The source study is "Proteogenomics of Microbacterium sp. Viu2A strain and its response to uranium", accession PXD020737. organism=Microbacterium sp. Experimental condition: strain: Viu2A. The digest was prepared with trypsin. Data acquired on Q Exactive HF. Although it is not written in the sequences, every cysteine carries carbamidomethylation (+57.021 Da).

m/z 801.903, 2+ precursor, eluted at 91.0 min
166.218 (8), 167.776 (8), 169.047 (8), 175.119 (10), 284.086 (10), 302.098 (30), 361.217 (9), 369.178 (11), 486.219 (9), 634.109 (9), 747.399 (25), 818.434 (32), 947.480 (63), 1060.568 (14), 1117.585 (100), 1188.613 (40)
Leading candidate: EGDLAGIEAGLTDSVR
P(correct): 99%
Elemental formula: C66H111N19O27; Calculated mass: 1601.7897 Da; Bonds covered: 9 of 15; Residues the ladder does not order: E1-D3, G10-D13, S14-V15
Peak identities:
175.119 y1
284.086 b3-H2O
302.098 b3
361.217 y3
486.219 b5
747.399 y7
818.434 y8
947.480 y9
1060.568 y10
1117.585 y11
1188.613 y12